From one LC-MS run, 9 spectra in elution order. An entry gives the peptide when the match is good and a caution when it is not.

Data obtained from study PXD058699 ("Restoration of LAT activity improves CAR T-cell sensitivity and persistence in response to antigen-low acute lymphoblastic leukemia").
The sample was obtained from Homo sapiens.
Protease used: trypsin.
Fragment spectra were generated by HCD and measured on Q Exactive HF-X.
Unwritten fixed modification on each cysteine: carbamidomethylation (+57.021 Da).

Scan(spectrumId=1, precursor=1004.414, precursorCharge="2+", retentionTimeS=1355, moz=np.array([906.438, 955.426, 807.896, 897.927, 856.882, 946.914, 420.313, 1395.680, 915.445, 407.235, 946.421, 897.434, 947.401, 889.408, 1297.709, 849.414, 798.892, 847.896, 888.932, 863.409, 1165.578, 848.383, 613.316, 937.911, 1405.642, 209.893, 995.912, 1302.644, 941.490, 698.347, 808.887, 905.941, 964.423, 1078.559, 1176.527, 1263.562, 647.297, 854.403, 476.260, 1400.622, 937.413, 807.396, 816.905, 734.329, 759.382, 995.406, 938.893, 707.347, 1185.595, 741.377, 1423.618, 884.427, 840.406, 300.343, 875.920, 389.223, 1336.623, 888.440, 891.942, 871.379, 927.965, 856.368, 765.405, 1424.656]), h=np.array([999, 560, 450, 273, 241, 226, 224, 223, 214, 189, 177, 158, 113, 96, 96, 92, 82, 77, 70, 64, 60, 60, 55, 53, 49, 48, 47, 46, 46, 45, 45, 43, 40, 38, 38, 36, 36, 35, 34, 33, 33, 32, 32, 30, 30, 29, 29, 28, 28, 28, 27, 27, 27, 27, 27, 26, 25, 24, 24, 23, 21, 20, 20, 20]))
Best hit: NT[Phospho]PSQHSHSIQHS[Phospho]PER[Label:13C(6)]
Match confidence: high
Monoisotopic mass: 2006.8093 Da
Matched intensity: 36%
Bonds covered: 6 of 15
Organism: Homo sapiens
Assigned peaks:
389.223  y3-H2O
407.235  y3
476.260  y4-H3PO4
613.316  y5-H3PO4
647.297  b6-H3PO4
734.329  b7-H3PO4
741.377  y6-H3PO4
807.896  y14-H3PO4(2+)
848.383  y14-NH3(2+)
856.882  y14(2+)
871.379  b8-H3PO4
941.490  y8-H3PO4
947.401  y15(2+)
955.426  p-H3PO4(2+)
995.406  p-H2O(2+)
995.912  p-NH3(2+)
1078.559  y9-H3PO4
1165.578  y10-H3PO4
1176.527  y9
1263.562  y10
1302.644  y11-H3PO4
1336.623  b12-H3PO4
1400.622  y11

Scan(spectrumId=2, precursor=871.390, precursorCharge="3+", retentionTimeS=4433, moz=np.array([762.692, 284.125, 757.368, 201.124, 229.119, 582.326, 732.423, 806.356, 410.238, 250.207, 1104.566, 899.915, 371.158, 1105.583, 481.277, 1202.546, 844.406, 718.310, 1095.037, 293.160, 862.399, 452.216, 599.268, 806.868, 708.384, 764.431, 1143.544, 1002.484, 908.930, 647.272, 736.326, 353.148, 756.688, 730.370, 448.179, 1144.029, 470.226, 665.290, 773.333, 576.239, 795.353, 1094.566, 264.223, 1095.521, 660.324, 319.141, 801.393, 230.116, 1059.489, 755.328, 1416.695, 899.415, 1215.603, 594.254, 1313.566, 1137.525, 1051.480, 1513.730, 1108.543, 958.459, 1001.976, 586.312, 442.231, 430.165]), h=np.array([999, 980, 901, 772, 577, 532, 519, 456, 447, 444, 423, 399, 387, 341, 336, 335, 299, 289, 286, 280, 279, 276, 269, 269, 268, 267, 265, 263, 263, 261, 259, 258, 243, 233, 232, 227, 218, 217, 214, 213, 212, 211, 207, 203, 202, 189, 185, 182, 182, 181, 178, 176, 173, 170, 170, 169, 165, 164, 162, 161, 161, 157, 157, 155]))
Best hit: VEPADSVESSPPS[Phospho]ITHS[Phospho]PQNELK[Label:2H(4)]
Match confidence: fairly high
Alternatives: VEPADSVESSPPSIT[Phospho]HS[Phospho]PQNELK[Label:2H(4)] - very low
Monoisotopic mass: 2611.1394 Da
Matched intensity: 41%
Bonds covered: 7 of 22
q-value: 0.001
Organism: Homo sapiens
Assigned peaks (top candidate):
201.124  a2
229.119  b2
264.223  y2
284.125  internal PAD
371.158  internal PADS
470.226  internal PADSV
599.268  b6
660.324  y11-H3PO4(2+)
732.423  y6
757.368  y13-H3PO4(2+)
795.353  y21(3+)
806.356  y13(2+)
844.406  y15-H3PO4(2+)
899.415  y7
908.930  y16-H3PO4(2+)
958.459  y17-H3PO4(2+)
1001.976  y18-H3PO4(2+)
1002.484  y18-H3PO4(2+) iso1
1059.489  y19-H3PO4(2+)
1137.525  y9
1143.544  y21-H3PO4(2+)
1416.695  y12-H3PO4
1513.730  y13-H3PO4

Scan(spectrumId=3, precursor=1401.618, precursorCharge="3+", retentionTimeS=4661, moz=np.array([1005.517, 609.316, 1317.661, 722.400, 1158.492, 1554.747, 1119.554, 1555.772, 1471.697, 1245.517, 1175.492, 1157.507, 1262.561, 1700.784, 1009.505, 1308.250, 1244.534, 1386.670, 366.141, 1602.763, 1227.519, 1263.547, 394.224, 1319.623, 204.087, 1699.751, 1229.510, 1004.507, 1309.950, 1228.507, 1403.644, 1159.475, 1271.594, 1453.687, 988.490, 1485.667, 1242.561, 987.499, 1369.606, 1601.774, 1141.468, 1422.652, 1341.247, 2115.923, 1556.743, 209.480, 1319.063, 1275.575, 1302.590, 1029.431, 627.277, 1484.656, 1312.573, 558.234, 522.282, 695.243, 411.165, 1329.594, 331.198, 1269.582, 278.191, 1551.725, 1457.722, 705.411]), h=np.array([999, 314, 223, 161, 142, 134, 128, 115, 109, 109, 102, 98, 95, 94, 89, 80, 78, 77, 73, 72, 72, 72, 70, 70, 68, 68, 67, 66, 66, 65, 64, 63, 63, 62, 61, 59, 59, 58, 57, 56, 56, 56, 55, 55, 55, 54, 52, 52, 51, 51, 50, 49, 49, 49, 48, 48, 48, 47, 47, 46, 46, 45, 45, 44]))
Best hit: ENGQFEENNLSPNETNATVSDNVSQS[Phospho]PTNPGEISQNEK[Label:2H(4)]
Match confidence: fairly high
Monoisotopic mass: 4201.8135 Da
Matched intensity: 46%
Bonds covered: 10 of 37
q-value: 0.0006
Organism: Homo sapiens
Assigned peaks:
394.224  y3
411.165  b4-H2O
522.282  y4
558.234  b5-H2O
609.316  y5
627.277  internal PNETNA
722.400  y6
987.499  y9-H2O
988.490  y9-NH3
1005.517  y9
1119.554  y10
1175.492  b10
1317.661  y12
1484.656  y13
1485.667  y13 iso1
1601.774  y15-H3PO4
1699.751  y15
1700.784  y32-H3PO4(2+)

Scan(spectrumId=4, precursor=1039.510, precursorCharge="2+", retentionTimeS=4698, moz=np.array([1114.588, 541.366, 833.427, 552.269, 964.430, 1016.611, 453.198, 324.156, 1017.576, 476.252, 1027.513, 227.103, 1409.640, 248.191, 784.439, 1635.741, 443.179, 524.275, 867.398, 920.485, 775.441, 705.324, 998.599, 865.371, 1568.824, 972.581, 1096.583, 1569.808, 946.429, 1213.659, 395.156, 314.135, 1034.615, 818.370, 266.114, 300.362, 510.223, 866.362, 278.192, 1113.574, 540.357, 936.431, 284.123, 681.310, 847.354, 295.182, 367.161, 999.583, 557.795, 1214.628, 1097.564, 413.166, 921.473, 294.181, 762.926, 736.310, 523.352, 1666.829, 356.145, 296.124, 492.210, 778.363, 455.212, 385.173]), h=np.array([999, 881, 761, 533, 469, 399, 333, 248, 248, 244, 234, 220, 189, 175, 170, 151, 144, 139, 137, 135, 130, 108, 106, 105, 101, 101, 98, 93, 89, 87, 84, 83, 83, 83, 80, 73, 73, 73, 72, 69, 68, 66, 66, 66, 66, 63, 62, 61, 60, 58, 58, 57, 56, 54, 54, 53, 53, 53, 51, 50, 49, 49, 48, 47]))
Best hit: EGPEPPEEVPPPTT[Phospho]PPVPK[Label:2H(4)]
Match confidence: fairly high
Alternatives: EGPEPPEEVPPPT[Phospho]TPPVPK[Label:2H(4)] - very low
Monoisotopic mass: 2076.9959 Da
Matched intensity: 66%
Bonds covered: 9 of 18
Organism: Homo sapiens
Assigned peaks (top candidate):
227.103  internal PE
248.191  y2
266.114  b3-H2O
284.123  b3
294.181  internal VPP
324.156  internal PEP
356.145  internal PEE
385.173  a4
395.156  b4-H2O
413.166  b4
453.198  internal EPPE
455.212  internal PEEV
492.210  b5-H2O
510.223  b5
541.366  y5
552.269  internal PPEEV
557.795  y10(2+)
736.310  b7
784.439  y15-H3PO4(2+)
833.427  y15(2+)
847.354  b8-H2O
865.371  b8
920.485  y8
936.431  a9
946.429  b9-H2O
964.430  b9
1016.611  y10-H3PO4
1096.583  y10-H2O
1097.564  y10-NH3
1114.588  y10
1213.659  y11

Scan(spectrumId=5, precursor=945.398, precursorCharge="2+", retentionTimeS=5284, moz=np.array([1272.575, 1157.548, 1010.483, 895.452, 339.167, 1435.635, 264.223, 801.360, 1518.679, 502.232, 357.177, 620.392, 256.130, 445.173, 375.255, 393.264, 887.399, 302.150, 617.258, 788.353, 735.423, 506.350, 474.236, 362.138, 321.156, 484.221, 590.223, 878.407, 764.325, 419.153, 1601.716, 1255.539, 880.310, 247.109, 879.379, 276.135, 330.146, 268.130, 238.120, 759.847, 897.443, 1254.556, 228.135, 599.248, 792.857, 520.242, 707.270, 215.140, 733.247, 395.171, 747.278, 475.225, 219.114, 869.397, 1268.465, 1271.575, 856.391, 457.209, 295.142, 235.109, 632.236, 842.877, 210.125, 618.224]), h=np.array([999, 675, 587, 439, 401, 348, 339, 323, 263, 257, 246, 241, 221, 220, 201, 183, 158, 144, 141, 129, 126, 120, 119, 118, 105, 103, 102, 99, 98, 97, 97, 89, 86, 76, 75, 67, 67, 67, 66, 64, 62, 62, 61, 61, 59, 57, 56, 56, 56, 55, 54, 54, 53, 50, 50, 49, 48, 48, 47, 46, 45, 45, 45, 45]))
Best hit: ATTT[Phospho]YDFDCDNLELK[Label:2H(4)]
Match confidence: low
Alternatives: AT[Phospho]TTYDFDCDNLELK[Label:2H(4)] - very low; ATT[Phospho]TYDFDCDNLELK[Label:2H(4)] - very low
Organism: Homo sapiens
Assigned peaks (top candidate):
228.135  internal NL
256.130  b3-H2O
264.223  y2
357.177  b4-H3PO4
375.255  y3-H2O
393.264  y3
506.350  y4
520.242  b5-H3PO4
590.223  a5
618.224  b5
620.392  y5
733.247  b6
735.423  y6
759.847  y12-H3PO4(2+)
880.310  b7
895.452  y7
1010.483  y8
1157.548  y9
1254.556  y10-H2O
1255.539  y10-NH3
1272.575  y10
1435.635  y11
1518.679  y12-H3PO4

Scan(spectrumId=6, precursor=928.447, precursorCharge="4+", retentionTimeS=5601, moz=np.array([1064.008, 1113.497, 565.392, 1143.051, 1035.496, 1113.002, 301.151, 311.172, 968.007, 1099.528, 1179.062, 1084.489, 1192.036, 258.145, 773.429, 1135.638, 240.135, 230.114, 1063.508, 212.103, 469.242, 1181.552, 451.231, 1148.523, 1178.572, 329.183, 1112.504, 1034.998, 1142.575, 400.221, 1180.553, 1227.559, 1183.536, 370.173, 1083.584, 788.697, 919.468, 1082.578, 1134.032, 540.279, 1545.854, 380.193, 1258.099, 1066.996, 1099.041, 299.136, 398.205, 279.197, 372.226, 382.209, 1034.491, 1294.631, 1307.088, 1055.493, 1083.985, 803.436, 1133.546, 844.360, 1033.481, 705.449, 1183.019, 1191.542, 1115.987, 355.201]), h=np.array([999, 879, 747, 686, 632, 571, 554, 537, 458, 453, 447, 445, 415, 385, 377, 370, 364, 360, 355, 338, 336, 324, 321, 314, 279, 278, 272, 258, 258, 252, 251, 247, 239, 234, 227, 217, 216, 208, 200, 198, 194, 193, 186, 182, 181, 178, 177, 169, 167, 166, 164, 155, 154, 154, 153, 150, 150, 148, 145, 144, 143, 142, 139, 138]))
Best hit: SS[Phospho]PAQGNR[Label:13C(6)]QESTVSFNPYEPELAPWAADK[Label:2H(4)]GPQR[Label:13C(6)]
Match confidence: very low
Alternatives: S[Phospho]SPAQGNR[Label:13C(6)]QESTVSFNPYEPELAPWAADK[Label:2H(4)]GPQR[Label:13C(6)] - very low; SSPAQGNR[Label:13C(6)]QES[Phospho]TVSFNPYEPELAPWAADK[Label:2H(4)]GPQR[Label:13C(6)] - very low
Assigned peaks (top candidate):
773.429  y14(2+)
919.468  y16(2+)
968.007  y17(2+)
1034.491  b19-H3PO4(2+)
1034.998  b19-H3PO4(2+) iso1
1035.496  b19-H3PO4(2+) iso2
1135.638  y10
1545.854  y14

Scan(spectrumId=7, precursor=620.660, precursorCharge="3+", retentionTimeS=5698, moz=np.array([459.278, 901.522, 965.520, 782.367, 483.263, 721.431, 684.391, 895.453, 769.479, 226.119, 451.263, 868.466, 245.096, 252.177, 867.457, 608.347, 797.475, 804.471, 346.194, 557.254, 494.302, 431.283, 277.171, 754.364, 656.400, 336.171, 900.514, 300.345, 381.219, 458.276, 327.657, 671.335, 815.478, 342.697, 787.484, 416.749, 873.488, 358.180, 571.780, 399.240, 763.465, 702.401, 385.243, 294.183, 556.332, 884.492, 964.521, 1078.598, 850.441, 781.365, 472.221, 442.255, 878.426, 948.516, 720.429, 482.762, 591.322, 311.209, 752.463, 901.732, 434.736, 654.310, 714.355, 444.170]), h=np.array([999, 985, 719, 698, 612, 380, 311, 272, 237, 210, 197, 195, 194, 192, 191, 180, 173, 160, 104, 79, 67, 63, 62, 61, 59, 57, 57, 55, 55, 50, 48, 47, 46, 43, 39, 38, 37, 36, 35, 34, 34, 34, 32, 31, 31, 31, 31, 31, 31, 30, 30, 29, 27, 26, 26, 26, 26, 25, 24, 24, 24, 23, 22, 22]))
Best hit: R[Label:13C(6)]NS[Phospho]LPQIPM[Oxidation]LNLEAR[Label:13C(6)]
Match confidence: high
Monoisotopic mass: 1858.9527 Da
Matched intensity: 85%
Bonds covered: 12 of 14
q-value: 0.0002
Organism: Homo sapiens
Assigned peaks:
226.119  internal PQ
245.096  internal PM[Oxidation]
252.177  y2
277.171  b2
327.657  b5(2+)
342.697  b6-H3PO4(2+)
346.194  b3-H3PO4
358.180  internal IPM[Oxidation]
381.219  y3
399.240  b7-H3PO4(2+)
434.736  y7(2+)
444.170  b3
451.263  y8-CH4SO(2+)
459.278  b4-H3PO4
472.221  internal PM[Oxidation]LN
483.263  y8(2+)
494.302  y4
556.332  b5-H3PO4
557.254  b4
591.322  y5-NH3
608.347  y5
654.310  b5
684.391  b6-H3PO4
714.355  internal PM[Oxidation]LNLE
721.431  y6
782.367  b6
797.475  b7-H3PO4
804.471  y7-CH4SO
867.457  a7
868.466  y7
878.426  b7-NH3
895.453  b7
901.522  y8-CH4SO
965.520  y8
1078.598  y9

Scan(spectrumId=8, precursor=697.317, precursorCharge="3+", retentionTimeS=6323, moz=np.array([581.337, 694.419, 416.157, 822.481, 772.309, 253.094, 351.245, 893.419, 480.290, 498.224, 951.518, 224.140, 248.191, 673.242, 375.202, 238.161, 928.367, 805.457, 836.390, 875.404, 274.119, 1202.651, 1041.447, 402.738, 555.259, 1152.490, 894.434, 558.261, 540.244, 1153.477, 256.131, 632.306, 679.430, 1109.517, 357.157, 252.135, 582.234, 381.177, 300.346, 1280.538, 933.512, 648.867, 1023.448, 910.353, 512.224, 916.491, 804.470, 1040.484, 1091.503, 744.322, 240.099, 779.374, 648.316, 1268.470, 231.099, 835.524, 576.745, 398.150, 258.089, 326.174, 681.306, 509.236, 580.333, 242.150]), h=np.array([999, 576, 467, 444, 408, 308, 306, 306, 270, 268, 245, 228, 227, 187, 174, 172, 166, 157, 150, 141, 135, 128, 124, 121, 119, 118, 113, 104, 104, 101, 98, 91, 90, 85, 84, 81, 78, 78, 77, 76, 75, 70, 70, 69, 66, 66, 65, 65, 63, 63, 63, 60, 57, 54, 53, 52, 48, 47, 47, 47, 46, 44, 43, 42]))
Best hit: DHYPCVS[Phospho]SLEQLTELGR[Label:13C(6)]
Match confidence: low
Alternatives: DHYPCVSS[Phospho]LEQLTELGR[Label:13C(6)] - low
Organism: Homo sapiens
Assigned peaks (top candidate):
231.099  internal TE
238.161  y2
242.150  internal QL
253.094  b2
258.089  internal PC
351.245  y3
357.157  internal PCV
398.150  b3-H2O
402.738  y7-H2O(2+)
416.157  b3
480.290  y4
581.337  y5
673.242  b5
694.419  y6
772.309  b6
804.470  y7-H2O
805.457  y7-NH3
822.481  y7
928.367  b8-H3PO4
933.512  y8-H2O
951.518  y8
1041.447  b9-H3PO4
1268.470  b10

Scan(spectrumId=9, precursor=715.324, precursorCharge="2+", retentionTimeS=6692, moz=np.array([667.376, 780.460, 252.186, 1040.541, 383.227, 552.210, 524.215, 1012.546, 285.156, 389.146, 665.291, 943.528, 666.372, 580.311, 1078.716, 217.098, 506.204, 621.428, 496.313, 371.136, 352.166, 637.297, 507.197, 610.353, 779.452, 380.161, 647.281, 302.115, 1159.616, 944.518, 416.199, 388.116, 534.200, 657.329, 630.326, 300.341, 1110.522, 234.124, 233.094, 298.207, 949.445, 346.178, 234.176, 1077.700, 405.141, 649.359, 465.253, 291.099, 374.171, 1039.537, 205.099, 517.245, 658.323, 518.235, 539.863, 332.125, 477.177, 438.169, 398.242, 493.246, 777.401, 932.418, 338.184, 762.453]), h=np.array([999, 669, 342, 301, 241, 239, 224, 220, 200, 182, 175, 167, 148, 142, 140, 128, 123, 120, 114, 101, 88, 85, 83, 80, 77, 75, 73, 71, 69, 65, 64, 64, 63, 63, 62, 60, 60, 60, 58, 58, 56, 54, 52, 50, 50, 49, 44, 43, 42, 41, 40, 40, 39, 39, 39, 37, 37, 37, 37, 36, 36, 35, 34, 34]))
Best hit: GDFS[Phospho]YIGNLMTK[Label:2H(4)]
Match confidence: high
Monoisotopic mass: 1428.6298 Da
Matched intensity: 59%
Bonds covered: 8 of 11
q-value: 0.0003
Organism: Homo sapiens
Assigned peaks:
233.094  internal MT
234.176  y2-H2O
252.186  y2
285.156  internal IGN
302.115  b3-H2O
346.178  internal LMT
383.227  y3
389.146  b4-H3PO4
398.242  internal IGNL
416.199  internal GNLM
496.313  y4
552.210  b5-H3PO4
580.311  y10-H3PO4(2+)
610.353  y5
649.359  y6-H2O
665.291  b6-H3PO4
667.376  y6
762.453  y7-H2O
780.460  y7
943.528  y8
949.445  b9-H3PO4
1012.546  y9-H3PO4
1110.522  y9
1159.616  y10-H3PO4